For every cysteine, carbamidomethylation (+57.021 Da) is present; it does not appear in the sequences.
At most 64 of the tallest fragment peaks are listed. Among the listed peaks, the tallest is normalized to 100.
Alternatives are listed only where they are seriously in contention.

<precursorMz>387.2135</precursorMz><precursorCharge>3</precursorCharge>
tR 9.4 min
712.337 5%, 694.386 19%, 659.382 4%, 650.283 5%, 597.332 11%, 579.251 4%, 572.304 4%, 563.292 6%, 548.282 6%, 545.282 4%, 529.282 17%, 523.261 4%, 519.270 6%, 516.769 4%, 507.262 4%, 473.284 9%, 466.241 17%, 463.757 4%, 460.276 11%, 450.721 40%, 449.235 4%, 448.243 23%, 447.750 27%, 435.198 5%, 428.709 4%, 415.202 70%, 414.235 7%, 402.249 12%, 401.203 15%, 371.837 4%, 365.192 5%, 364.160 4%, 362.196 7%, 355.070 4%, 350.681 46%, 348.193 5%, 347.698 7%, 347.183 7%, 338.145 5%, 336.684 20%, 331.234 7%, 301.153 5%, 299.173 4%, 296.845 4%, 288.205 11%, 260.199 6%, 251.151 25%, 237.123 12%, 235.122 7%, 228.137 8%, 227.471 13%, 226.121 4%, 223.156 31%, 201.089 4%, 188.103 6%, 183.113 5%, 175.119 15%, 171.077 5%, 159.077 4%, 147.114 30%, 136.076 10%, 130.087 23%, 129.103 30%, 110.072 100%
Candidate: HINTPHEALK
Match confidence: 99%
PTMs: none; Calculated monoisotopic mass: 1158.6146 Da; Error: +3.5 ppm; Bonds covered: 8 of 9; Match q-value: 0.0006; Neutral mass: 1158.619 Da; Order not fixed by the main ion series: H1-I2
Interpreted peaks: 110.072 imm(H); 415.202 b(7)²⁺; 350.681 b(6)²⁺; 450.721 b(8)²⁺; 223.156 a(2); 129.103 y(1)-H2O; 147.114 y(1); 251.151 b(2); 130.087 y(1)-NH3; 694.386 y(6); 466.241 b(4); 460.276 y(4); 597.332 y(5); 347.183 b(3)-H2O; 347.698 y(6)²⁺; 331.234 y(3); 548.282 PHEAL internal; 563.292 b(5); 260.199 y(2); 435.198 PHEA internal; 338.145 HEA internal; 365.192 b(3); 545.282 b(5)-H2O; 364.160 PHE internal; 299.173 y(5)²⁺; 507.262 b(9)²⁺; 201.089 EA internal

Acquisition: Protease used: trypsin. Instrument: Q Exactive HF, HCD.